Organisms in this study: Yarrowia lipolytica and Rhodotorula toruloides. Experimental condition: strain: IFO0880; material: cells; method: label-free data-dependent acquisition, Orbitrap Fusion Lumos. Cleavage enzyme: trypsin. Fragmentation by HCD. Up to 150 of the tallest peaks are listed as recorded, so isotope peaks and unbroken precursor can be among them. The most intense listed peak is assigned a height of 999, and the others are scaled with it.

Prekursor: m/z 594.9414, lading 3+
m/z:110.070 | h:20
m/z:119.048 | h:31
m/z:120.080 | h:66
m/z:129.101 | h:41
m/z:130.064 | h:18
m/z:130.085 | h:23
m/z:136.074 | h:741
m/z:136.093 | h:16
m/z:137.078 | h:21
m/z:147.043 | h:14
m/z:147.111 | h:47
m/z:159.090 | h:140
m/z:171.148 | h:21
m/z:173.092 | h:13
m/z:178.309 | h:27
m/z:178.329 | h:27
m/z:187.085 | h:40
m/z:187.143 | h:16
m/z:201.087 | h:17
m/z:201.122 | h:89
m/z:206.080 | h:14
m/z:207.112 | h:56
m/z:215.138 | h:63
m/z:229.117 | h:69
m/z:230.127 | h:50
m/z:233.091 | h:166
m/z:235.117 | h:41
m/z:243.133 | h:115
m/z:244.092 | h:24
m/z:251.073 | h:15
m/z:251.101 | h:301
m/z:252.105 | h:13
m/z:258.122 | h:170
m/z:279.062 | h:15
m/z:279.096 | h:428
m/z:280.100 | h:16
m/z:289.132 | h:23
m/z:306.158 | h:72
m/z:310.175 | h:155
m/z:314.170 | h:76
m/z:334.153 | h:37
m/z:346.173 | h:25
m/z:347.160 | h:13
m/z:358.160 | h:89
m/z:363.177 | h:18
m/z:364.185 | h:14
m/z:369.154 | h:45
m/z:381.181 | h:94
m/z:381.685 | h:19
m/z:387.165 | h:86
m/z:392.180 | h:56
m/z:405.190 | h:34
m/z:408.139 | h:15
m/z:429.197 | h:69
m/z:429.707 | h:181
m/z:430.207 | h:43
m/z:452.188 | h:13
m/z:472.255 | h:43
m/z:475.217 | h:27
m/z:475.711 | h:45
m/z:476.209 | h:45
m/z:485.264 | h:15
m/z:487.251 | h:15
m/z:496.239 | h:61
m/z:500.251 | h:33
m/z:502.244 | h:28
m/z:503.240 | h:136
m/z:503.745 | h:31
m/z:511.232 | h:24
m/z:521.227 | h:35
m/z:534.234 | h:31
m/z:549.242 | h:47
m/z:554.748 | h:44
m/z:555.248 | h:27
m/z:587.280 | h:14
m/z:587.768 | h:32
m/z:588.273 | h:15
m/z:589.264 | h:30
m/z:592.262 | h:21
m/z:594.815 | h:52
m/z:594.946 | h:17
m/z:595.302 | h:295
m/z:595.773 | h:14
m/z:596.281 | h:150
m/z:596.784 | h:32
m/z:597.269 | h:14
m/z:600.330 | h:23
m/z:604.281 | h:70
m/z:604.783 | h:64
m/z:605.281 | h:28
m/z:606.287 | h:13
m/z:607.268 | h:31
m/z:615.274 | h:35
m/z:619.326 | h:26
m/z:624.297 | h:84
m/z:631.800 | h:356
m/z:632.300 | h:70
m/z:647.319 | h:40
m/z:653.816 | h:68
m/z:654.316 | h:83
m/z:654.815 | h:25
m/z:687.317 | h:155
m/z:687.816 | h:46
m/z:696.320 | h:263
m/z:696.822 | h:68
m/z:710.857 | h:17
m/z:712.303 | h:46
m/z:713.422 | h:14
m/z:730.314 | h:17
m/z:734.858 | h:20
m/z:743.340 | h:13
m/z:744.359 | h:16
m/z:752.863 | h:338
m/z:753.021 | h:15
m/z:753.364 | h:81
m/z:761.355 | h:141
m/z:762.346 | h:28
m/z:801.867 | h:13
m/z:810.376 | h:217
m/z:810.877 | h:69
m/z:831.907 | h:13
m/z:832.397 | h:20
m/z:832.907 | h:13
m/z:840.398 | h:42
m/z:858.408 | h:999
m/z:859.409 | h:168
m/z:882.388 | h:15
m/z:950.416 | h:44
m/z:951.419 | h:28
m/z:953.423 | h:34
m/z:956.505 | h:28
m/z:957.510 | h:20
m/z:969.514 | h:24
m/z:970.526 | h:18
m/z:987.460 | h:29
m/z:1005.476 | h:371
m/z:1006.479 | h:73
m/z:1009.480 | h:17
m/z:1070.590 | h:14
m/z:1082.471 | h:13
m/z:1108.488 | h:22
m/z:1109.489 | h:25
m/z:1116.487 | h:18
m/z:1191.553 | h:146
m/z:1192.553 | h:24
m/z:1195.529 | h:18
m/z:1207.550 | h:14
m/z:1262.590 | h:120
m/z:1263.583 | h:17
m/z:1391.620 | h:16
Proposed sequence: YDLEAWFPHQGEYK
ID confidence: confident
Formula: C85H111N19O24 | Calculated mass: 1781.8049 Da | Explained intensity: 77% | Bond coverage: 12 of 13 | Precursor neutral mass: 1781.802 Da | Order taken from the database: G11-E12
Marked peaks:
m/z 858.408: y7
m/z 136.074: Imm-Y
m/z 279.096: b2
m/z 1005.476: y8
m/z 631.800: y10²⁺
m/z 752.863: y12²⁺
m/z 251.101: a2
m/z 696.320: y11²⁺
m/z 810.376: y13²⁺
m/z 429.707: y7²⁺
m/z 258.122: AW internal
m/z 859.409: y7 iso1
m/z 687.317: y11-H2O²⁺
m/z 310.175: y2
m/z 1191.553: y9
m/z 761.355: y6
m/z 159.090: Imm-W
m/z 503.240: y8²⁺
m/z 1262.590: y10
m/z 243.133: LE internal
m/z 381.181: y6²⁺
m/z 358.160: DLE internal
m/z 201.122: DL-CO internal
m/z 387.165: EAW internal
m/z 624.297: y5
m/z 753.364: y12²⁺ iso1
m/z 314.170: LEA internal
m/z 1006.479: y8 iso1
m/z 306.158: WF-CO internal
m/z 632.300: y10²⁺ iso1
m/z 429.197: DLEA internal
m/z 229.117: DL internal
m/z 810.877: y13²⁺ iso1
m/z 696.822: y11²⁺ iso1
m/z 120.080: Imm-F
m/z 215.138: LE-CO internal
m/z 496.239: y4
m/z 392.180: b3
m/z 230.127: AW-CO internal
m/z 147.111: y1
m/z 549.242: PHQGE internal
m/z 712.303: PHQGEY internal
m/z 687.816: y11-H2O²⁺ iso1
m/z 369.154: EAW-H2O internal
m/z 430.207: y7²⁺ iso1
m/z 840.398: y7-H2O
m/z 129.101: y1-H2O
m/z 235.117: PH internal
m/z 334.153: WF internal
m/z 521.227: b4
m/z 405.190: AWF internal
m/z 500.251: LEAW internal
m/z 587.768: y9-NH3²⁺
m/z 534.234: EAWF internal
m/z 503.745: y8²⁺ iso1
m/z 607.268: y5-NH3
m/z 589.264: parent-NH3³⁺
m/z 987.460: y8-H2O
m/z 502.244: y12³⁺
m/z 1192.553: y9 iso1
m/z 130.085: y1-NH3
m/z 592.262: b5
m/z 137.078: Imm-Y iso1
m/z 110.070: Imm-H
m/z 381.685: y6²⁺ iso1
m/z 363.177: PHQ internal
m/z 201.087: EA internal
m/z 1263.583: y10 iso1
m/z 280.100: b2 iso1
m/z 588.273: y9-NH3²⁺ iso1
m/z 587.280: y9-H2O²⁺
m/z 364.185: a3
m/z 743.340: y6-H2O
m/z 452.188: HQGE internal
m/z 252.105: a2 iso1
m/z 801.867: y13-NH3²⁺
m/z 173.092: EA-CO internal